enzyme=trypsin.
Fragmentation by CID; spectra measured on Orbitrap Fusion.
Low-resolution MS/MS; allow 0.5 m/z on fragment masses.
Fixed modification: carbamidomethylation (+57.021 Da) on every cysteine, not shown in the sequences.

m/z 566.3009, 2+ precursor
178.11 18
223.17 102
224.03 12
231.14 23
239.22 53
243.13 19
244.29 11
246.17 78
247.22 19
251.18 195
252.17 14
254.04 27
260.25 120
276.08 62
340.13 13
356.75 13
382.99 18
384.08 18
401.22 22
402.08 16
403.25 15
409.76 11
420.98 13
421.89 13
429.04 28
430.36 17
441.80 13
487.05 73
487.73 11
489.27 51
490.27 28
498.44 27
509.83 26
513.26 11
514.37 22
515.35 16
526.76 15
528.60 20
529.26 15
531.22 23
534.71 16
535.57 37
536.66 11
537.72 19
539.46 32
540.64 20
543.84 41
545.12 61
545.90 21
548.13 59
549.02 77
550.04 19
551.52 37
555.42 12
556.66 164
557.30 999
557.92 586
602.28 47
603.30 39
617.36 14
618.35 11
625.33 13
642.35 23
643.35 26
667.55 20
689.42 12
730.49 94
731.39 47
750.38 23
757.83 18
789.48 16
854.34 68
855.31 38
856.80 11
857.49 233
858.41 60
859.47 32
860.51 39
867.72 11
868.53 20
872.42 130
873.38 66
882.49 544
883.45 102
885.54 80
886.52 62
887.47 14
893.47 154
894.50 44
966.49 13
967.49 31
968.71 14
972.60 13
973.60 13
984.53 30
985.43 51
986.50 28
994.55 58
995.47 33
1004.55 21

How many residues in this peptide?
Residues: 9.

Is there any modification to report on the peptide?
Nope.

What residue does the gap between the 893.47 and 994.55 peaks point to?
The gap comes to 101.08. The residue that fits is threonine (T), residue mass 101.05.

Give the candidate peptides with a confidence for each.
HTYLQNDLK
Confidence in the match: 99%

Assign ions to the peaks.
- 239.22: b2
- 260.25: y2
- 489.27: y4
- 557.30: precursor-H2O 2+
- 643.35: b5
- 730.49: y6
- 731.39: y6 13C
- 854.34: b7-H2O
- 872.42: b7
- 873.38: b7 13C
- 893.47: y7
- 894.50: y7 13C
- 967.49: b8-H2O
- 985.43: b8
- 986.50: b8 13C
- 994.55: y8
- 995.47: y8 13C

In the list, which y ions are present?
y2, y4, y6, y7 and y8.

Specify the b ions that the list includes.
b2, b5, b7 and b8.

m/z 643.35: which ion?
mz=643.35; ion=b5; description=the first 5 residues (HTYLQ), charge 1+